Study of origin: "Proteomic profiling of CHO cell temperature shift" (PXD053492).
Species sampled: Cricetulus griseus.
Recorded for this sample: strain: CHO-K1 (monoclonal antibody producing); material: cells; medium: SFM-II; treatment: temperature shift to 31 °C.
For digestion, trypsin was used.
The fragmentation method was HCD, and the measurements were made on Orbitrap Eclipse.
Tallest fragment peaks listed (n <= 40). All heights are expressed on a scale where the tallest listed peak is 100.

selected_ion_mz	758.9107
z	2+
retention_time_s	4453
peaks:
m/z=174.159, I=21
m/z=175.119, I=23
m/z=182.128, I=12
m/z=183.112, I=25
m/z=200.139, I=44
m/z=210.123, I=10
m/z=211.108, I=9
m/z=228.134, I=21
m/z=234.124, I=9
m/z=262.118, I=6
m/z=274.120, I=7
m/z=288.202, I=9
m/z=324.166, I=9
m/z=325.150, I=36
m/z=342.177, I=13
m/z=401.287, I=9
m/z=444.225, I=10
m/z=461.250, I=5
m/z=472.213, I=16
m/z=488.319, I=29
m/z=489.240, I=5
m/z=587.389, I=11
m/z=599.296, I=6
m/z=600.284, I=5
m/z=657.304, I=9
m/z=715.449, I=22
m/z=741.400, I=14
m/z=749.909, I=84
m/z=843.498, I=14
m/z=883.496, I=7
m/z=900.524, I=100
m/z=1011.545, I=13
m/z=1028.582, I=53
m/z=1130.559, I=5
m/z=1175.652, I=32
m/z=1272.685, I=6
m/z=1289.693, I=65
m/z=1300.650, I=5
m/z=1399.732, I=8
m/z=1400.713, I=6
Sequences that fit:
1) QVNFQGQQVSLIR (0.99)
PTMs: none
Share of listed intensity explained: 83%
Bond coverage: 11 of 12
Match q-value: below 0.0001
Neutral mass: 1515.807 Da
Residues the ladder does not order: Q1-V2
Assignments: 900.52 (y8), 749.91 (precursor-H2O^2+), 1289.69 (y11), 1028.58 (y9), 200.14 (a2), 325.15 (b3-NH3), 1175.65 (y10), 488.32 (y4), 175.12 (y1), 715.45 (y6), 228.13 (b2), 472.21 (b4-NH3), 843.50 (y7), 342.18 (b3), 587.39 (y5), 210.12 (b2-H2O), 288.20 (y2), 401.29 (y3), 234.12 (internal NF-CO), 657.30 (b6-NH3), 324.17 (b3-H2O), 211.11 (b2-NH3), 883.50 (y8-NH3), 262.12 (internal NF), 599.30 (b5-H2O), 461.25 (a4), 489.24 (b4)